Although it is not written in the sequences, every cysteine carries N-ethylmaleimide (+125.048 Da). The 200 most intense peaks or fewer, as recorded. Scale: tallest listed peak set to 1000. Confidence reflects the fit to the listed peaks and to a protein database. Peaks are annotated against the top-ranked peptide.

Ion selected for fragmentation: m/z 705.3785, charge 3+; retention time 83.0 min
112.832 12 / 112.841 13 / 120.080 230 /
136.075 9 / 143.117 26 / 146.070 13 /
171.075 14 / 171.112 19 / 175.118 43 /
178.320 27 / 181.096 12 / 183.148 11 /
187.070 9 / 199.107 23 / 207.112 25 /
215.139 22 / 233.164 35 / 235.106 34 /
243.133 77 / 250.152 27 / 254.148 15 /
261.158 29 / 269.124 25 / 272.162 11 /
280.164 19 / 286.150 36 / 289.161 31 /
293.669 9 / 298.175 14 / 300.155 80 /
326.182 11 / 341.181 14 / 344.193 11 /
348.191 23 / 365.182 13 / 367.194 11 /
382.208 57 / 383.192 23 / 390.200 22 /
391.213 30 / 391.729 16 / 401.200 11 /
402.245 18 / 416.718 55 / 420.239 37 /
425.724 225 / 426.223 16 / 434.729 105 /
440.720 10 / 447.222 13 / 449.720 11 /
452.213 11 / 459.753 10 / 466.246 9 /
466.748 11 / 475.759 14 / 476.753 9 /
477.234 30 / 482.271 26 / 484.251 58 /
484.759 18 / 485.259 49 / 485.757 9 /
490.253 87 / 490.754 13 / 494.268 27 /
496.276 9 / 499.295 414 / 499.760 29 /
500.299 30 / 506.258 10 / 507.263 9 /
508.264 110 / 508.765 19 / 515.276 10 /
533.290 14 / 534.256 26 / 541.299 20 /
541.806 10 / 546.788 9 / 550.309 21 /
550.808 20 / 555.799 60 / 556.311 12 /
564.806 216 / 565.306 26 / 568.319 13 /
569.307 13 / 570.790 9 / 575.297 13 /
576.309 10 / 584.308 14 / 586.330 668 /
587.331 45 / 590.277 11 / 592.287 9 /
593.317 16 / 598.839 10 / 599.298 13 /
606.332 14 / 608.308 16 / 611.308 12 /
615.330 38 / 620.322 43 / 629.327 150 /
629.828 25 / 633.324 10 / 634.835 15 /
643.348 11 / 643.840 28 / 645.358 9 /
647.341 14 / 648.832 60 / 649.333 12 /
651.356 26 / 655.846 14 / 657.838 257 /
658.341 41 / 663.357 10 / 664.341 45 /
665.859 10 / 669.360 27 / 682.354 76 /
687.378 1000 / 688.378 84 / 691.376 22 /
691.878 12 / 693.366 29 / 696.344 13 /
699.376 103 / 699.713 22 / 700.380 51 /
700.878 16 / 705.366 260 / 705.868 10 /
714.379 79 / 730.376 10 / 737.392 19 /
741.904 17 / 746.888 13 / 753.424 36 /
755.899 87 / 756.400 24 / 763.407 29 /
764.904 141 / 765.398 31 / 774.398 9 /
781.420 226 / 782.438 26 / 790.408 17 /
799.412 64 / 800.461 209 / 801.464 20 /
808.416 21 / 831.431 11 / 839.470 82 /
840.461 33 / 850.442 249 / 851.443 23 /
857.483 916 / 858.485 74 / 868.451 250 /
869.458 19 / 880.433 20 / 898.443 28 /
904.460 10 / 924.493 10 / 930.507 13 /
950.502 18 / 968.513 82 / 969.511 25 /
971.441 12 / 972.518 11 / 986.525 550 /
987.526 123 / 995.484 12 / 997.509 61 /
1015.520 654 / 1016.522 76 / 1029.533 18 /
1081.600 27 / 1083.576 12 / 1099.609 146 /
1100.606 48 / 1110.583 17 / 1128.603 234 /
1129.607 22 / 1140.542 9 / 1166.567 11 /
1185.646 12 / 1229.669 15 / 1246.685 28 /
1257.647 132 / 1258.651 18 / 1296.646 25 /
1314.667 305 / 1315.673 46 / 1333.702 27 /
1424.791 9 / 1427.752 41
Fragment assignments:
| m/z | ion |
|---|---|
| 175.12 | y1 |
| 289.16 | y2 |
| 402.25 | y3 |
| 499.30 | y4 |
| 250.15 | y4^2+ |
| 586.33 | y5 |
| 293.67 | y5^2+ |
| 687.38 | y6 |
| 344.19 | y6^2+ |
| 800.46 | y7 |
| 857.48 | y8 |
| 986.53 | y9 |
| 1099.61 | y10 |
| 550.31 | y10^2+ |
| 1246.69 | y11 |
| 1333.70 | y12 |
| 286.15 | b2 |
| 484.25 | b4 |
| 682.35 | b6 |
| 781.42 | b7 |
| 391.21 | b7^2+ |
| 868.45 | b8 |
| 434.73 | b8^2+ |
| 1015.52 | b9 |
| 508.26 | b9^2+ |
| 1128.60 | b10 |
| 564.81 | b10^2+ |
| 1257.65 | b11 |
| 629.33 | b11^2+ |
| 1314.67 | b12 |
| 657.84 | b12^2+ |
| 1427.75 | b13 |
| 714.38 | b13^2+ |
| 764.90 | b14^2+ |
| 808.42 | b15^2+ |
| 482.27 | y4-NH3 |
| 568.32 | y5-H2O |
| 569.31 | y5-NH3 |
| 391.73 | y7-H2O^2+ |
| 839.47 | y8-H2O |
| 840.46 | y8-NH3 |
| 420.24 | y8-H2O^2+ |
| 968.51 | y9-H2O |
| 484.76 | y9-H2O^2+ |
| 1081.60 | y10-H2O |
| 541.30 | y10-H2O^2+ |
| 615.33 | y11-NH3^2+ |
| 269.12 | b2-NH3 |
| 664.34 | b6-H2O |
| 763.41 | b7-H2O |
| 382.21 | b7-H2O^2+ |
| 850.44 | b8-H2O |
| 425.72 | b8-H2O^2+ |
| 997.51 | b9-H2O |
| 1110.58 | b10-H2O |
| 555.80 | b10-H2O^2+ |
| 620.32 | b11-H2O^2+ |
| 1296.65 | b12-H2O |
| 648.83 | b12-H2O^2+ |
| 755.90 | b14-H2O^2+ |
| 799.41 | b15-H2O^2+ |
| 753.42 | a7 |
| 987.53 | a9 |
| 1100.61 | a10 |
| 699.38 | precursor-H2O^3+ |
| 143.12 | internal GL-CO |
| 171.11 | internal GL |
| 181.10 | internal PT-H2O |
| 187.07 | internal EG |
| 199.11 | internal PT |
| 207.11 | internal SF-CO |
| 215.14 | internal LT |
| 233.16 | internal FL-CO |
| 235.11 | internal SF |
| 243.13 | internal LE |
| 254.15 | internal GLT-H2O |
| 261.16 | internal FL |
| 272.16 | internal GLT |
| 280.16 | internal PTV-H2O |
| 298.18 | internal PTV |
| 300.16 | internal TPT |
| 348.19 | internal SFL |
| 390.20 | internal FLE |
| 401.20 | internal EGLT |
| 447.22 | internal FLEG |
| 477.23 | internal SFLE |
| 496.28 | internal PTPTV |
| 645.36 | internal PTVSFL |
| 120.08 | Imm-F |
| 426.22 | b8-H2O^2+ isotope |
| 500.30 | y4 isotope |
| 508.77 | b9^2+ isotope |
| 541.81 | y10-H2O^2+ isotope |
| 550.81 | y10^2+ isotope |
| 565.31 | b10^2+ isotope |
| 587.33 | y5 isotope |
| 629.83 | b11^2+ isotope |
| 649.33 | b12-H2O^2+ isotope |
| 658.34 | b12^2+ isotope |
| 688.38 | y6 isotope |
| 699.71 | precursor-H2O^3+ isotope |
| 756.40 | b14-H2O^2+ isotope |
| 765.40 | b14^2+ isotope |
| 801.46 | y7 isotope |
| 851.44 | b8-H2O isotope |
| 858.49 | y8 isotope |
| 869.46 | b8 isotope |
| 969.51 | y9-H2O isotope |
| 1016.52 | b9 isotope |
| 1129.61 | b10 isotope |
| 1258.65 | b11 isotope |
| 1315.67 | b12 isotope |
Putative IDs: {"ERPTPTVSFLEGLTSPLNR": "99%"}
PTMs: none
Theoretical neutral mass: 2113.1168 Da
Error: -1.5 ppm
Cleavages seen: 15 of 18
Precursor neutral mass: 2113.114 Da
Residues the ladder does not order: E1-R2, P3-T4, P5-T6

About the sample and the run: The study covers Yarrowia lipolytica and Rhodotorula toruloides. Sample details: strain: IFO0880; material: cells; method: label-free data-dependent acquisition, Orbitrap Fusion Lumos. Cleavage enzyme: trypsin. Fragmentation used: HCD.